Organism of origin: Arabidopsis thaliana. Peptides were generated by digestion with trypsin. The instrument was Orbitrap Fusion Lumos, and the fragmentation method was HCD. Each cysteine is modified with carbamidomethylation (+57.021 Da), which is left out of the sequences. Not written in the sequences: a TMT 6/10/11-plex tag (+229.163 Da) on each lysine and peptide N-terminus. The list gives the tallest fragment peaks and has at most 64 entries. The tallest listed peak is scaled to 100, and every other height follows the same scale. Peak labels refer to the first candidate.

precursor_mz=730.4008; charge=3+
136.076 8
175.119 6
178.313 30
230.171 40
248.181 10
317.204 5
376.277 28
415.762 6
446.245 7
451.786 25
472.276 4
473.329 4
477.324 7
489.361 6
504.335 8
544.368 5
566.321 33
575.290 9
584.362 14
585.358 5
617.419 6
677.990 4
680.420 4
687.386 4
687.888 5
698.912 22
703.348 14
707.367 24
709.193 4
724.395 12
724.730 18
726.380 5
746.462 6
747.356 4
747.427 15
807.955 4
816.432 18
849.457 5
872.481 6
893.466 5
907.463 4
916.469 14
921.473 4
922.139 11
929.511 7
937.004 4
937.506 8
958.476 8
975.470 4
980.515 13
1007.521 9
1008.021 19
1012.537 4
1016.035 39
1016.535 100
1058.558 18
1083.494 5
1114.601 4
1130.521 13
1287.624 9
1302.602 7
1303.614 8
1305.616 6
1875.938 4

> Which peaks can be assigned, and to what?
376.277: y1; 504.335: y2; 617.419: y3; 746.462: y4; 451.786: y5^2+; 566.321: y8^2+; 687.386: y10^2+; 807.955: y12^2+; 872.481: y13^2+; 937.004: y14^2+; 317.204: b1; 446.245: b2; 575.290: b3; 703.348: b4; 816.432: b5; 929.511: b6; 1058.558: b7; 1287.624: b10; 907.463: b14^2+; 1114.601: y8-NH3; 724.395: parent-H2O^3+; 724.730: parent-NH3^3+; 230.171: tag ion; 687.888: y10^2+ isotope; 937.506: y14^2+ isotope

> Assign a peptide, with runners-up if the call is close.
SEEQLLEGGDRELQK
Confidence: secure, 99%
Lower-ranked matches: none

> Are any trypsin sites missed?
The number of missed sites is 1: after R11.

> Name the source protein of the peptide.
Stromal processing peptidase, chloroplastic (SPP, Q9FIH8), residues 1047 to 1061 (shared; other genes: 3).